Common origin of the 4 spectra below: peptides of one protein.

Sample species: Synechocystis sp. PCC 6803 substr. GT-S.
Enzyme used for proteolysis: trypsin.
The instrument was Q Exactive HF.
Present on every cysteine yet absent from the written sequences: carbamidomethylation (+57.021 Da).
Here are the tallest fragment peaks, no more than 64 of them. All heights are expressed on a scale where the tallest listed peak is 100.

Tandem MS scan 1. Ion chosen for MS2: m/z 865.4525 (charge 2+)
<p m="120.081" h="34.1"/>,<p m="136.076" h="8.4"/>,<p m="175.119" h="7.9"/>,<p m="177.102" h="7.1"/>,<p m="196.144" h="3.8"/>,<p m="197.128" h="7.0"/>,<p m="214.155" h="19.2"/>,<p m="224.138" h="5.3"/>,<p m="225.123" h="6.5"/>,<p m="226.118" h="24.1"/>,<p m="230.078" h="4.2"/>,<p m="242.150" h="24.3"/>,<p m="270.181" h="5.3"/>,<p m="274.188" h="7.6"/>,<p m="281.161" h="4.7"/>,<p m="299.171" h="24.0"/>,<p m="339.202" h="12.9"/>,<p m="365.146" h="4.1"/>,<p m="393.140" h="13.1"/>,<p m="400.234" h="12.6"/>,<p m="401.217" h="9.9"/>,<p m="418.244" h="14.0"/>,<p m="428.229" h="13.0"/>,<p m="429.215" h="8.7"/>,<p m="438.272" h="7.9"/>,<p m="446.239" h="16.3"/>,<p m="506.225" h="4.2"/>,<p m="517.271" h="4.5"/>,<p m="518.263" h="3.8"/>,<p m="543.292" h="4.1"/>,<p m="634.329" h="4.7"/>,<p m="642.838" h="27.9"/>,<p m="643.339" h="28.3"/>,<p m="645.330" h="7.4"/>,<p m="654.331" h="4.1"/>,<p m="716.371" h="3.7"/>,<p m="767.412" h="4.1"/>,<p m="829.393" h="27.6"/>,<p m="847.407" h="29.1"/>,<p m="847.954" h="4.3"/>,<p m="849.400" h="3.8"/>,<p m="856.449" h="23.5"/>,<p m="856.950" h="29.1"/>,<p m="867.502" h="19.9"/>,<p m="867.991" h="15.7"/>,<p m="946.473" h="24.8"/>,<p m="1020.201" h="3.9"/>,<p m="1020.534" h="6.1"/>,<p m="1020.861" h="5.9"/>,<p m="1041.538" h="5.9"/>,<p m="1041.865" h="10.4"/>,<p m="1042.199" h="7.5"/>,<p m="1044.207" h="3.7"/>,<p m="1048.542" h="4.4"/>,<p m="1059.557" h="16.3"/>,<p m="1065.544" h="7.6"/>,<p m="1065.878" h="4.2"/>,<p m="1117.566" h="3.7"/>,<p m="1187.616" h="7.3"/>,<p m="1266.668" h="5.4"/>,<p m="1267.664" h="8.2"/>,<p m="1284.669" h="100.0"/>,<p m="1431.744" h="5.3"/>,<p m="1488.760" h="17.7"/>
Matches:
  QLGFPQIVW(ox)QNEVR, 90%
Ions assigned: {"imm(F)": 120.08, "y1": 175.12, "a2": 214.16, "b2-H2O": 224.14, "b2-NH3": 225.12, "internal PQ": 226.12, "b2": 242.15, "y2": 274.19, "b3-H2O": 281.16, "b3": 299.17, "internal PQI": 339.20, "a4": 418.24, "b4-H2O": 428.23, "b4-NH3": 429.22, "internal PQIV": 438.27, "b4": 446.24, "y4": 517.27, "b5": 543.29, "y10-NH3++": 634.33, "y10++": 642.84, "y10++ iso1": 643.34, "y5": 645.33, "b6-NH3": 654.33, "y11++": 716.37, "b7-NH3": 767.41, "y6-H2O": 829.39, "y6": 847.41, "precursor-H2O++": 856.45, "precursor-H2O++ iso1": 856.95, "y7": 946.47, "y8-H2O": 1041.54, "y8": 1059.56, "y9": 1187.62, "y10-H2O": 1266.67, "y10-H2O iso1": 1267.66, "y10": 1284.67, "y11": 1431.74, "y12": 1488.76}

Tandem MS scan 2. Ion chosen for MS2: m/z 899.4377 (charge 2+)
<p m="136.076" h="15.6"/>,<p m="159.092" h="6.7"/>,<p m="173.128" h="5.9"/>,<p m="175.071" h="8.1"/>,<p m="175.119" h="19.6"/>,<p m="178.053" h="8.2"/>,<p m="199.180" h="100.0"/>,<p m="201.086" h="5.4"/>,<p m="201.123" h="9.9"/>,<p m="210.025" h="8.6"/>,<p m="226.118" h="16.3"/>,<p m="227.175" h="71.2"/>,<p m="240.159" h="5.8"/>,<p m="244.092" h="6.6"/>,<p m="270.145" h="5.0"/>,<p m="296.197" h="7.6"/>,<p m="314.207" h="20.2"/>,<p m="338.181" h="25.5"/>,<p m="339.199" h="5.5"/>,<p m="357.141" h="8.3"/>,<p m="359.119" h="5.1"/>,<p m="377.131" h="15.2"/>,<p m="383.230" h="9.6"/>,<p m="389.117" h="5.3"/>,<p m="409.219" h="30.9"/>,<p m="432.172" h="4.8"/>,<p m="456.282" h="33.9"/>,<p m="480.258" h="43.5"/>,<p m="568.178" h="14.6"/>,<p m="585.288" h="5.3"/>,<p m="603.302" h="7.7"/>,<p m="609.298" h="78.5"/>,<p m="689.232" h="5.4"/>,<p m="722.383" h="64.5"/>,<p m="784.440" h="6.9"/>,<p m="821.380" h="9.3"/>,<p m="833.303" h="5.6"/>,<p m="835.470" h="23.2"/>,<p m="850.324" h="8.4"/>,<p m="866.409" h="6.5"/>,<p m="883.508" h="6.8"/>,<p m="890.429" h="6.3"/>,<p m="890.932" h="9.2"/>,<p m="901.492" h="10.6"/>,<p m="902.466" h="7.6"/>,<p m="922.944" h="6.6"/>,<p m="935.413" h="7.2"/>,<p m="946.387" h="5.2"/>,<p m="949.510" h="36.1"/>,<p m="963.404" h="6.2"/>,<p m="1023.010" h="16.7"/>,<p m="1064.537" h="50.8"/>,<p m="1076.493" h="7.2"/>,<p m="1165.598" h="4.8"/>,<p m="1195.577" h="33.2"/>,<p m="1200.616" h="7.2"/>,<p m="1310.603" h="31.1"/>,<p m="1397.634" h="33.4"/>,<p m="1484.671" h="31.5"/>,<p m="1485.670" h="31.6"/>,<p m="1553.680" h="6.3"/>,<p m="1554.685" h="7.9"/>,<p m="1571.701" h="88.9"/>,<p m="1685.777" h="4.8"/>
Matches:
  ILSSSDMDNLIEAAYR, 99%
Ions assigned: {"imm(Y)": 136.08, "internal LS-CO": 173.13, "internal SS": 175.07, "y1": 175.12, "a2": 199.18, "internal EA": 201.09, "internal LS": 201.12, "b2": 227.18, "b3-H2O": 296.20, "b3": 314.21, "y2": 338.18, "internal SSSD": 377.13, "b4-H2O": 383.23, "y3": 409.22, "y4": 480.26, "b6-H2O": 585.29, "b6": 603.30, "y5": 609.30, "y6": 722.38, "y7": 835.47, "precursor-H2O++": 890.43, "precursor-NH3++": 890.93, "a9": 935.41, "b9-NH3": 946.39, "y8": 949.51, "b9": 963.40, "y9": 1064.54, "b10": 1076.49, "y10": 1195.58, "y11": 1310.60, "y12": 1397.63, "y13": 1484.67, "y13 iso1": 1485.67, "y14-H2O": 1553.68, "y14-NH3": 1554.69, "y14": 1571.70}

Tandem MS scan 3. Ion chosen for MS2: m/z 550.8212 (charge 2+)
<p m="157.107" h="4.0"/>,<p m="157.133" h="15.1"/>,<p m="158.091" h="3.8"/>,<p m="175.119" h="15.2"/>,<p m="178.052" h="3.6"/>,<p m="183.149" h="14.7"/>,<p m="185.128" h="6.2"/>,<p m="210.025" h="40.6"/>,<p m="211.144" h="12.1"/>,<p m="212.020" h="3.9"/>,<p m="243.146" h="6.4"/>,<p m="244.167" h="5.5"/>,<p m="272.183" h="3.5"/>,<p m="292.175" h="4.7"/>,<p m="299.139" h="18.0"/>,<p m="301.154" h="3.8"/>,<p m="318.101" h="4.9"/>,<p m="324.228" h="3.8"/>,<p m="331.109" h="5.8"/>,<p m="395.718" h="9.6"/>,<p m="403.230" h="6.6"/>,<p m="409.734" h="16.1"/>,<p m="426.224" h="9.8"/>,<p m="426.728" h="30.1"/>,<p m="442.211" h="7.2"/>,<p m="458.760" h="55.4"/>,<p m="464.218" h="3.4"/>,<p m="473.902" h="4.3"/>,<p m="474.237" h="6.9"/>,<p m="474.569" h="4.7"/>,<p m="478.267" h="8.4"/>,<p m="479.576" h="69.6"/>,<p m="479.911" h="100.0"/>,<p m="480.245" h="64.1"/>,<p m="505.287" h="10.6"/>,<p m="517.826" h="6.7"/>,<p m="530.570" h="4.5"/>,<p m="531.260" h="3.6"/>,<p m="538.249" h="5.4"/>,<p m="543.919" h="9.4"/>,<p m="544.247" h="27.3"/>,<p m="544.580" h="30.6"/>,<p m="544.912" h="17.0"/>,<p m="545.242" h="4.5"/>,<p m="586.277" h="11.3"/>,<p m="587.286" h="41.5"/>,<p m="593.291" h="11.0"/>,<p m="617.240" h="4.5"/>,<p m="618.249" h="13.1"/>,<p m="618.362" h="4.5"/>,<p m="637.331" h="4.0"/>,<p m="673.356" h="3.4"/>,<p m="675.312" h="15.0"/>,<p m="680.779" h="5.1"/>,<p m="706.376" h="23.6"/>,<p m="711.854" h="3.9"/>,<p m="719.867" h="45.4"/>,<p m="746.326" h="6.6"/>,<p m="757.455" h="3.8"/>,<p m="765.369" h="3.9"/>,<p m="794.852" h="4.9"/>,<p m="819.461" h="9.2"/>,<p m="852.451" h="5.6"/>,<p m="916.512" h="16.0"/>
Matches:
  ALPLLN(deam)YAPK, 99%
Ions assigned: {"a2": 157.13, "b2": 185.13, "y2": 244.17, "y8++": 458.76, "y4": 478.27, "y5": 593.29, "y6": 706.38, "y7": 819.46, "y8": 916.51}

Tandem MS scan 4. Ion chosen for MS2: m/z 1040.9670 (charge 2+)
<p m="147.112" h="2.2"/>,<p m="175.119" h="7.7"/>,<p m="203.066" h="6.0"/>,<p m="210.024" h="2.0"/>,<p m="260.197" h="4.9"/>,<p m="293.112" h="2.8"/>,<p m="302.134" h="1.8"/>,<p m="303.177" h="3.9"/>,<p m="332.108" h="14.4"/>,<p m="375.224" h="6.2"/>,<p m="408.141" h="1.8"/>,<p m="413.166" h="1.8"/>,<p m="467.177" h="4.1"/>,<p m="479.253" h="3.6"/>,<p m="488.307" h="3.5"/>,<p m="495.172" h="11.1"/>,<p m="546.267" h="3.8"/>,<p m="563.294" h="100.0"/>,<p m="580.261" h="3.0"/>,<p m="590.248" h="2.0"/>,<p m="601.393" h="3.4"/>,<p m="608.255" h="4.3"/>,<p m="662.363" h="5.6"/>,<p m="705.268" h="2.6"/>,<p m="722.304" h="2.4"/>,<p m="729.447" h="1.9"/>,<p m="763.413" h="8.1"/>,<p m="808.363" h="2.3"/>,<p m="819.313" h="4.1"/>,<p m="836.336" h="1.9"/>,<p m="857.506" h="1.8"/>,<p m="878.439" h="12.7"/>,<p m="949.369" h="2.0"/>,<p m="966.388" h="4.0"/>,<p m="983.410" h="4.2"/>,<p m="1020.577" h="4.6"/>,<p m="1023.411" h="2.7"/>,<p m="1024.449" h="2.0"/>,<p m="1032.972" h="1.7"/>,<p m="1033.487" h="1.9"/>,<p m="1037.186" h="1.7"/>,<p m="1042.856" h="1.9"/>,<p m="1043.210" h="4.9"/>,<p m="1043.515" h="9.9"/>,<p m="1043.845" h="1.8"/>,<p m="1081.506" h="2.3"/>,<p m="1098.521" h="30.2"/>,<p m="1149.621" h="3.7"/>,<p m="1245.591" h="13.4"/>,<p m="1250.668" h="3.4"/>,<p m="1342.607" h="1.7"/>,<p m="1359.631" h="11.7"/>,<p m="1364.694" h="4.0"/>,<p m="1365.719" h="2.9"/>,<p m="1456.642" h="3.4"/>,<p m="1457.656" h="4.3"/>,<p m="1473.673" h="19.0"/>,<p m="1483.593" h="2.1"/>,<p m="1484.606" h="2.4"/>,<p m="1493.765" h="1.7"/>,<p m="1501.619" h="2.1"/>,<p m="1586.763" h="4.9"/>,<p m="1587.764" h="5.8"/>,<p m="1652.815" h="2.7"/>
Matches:
  SDEYLNNFGYDTVPYQR, 99%
Ions assigned: {"y1": 175.12, "b2": 203.07, "internal EY": 293.11, "y2": 303.18, "b3": 332.11, "internal DEY": 408.14, "a4": 467.18, "b4": 495.17, "y4-NH3": 546.27, "y4": 563.29, "a5": 580.26, "b5-H2O": 590.25, "b5": 608.26, "y5": 662.36, "b6-NH3": 705.27, "b6": 722.30, "y6": 763.41, "b7-NH3": 819.31, "b7": 836.34, "y7": 878.44, "b8-NH3": 966.39, "b8": 983.41, "b9-NH3": 1023.41, "y9": 1098.52, "y10": 1245.59, "y11-NH3": 1342.61, "y11": 1359.63, "y12-NH3": 1456.64, "y12-NH3 iso1": 1457.66, "y12": 1473.67, "b13-NH3": 1501.62, "y13": 1586.76, "y13 iso1": 1587.76}

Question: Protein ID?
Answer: Phycobilisome rod-core linker polypeptide CpcG (cpcG, P73093).

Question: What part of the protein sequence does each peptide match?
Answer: ALPLLNYAPK (2-11), ILSSSDMDNLIEAAYR (36-51), SDEYLNNFGYDTVPYQR (144-160), QLGFPQIVWQNEVR (188-201).

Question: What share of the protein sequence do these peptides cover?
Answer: Sequence coverage: 57/249 residues, 23%.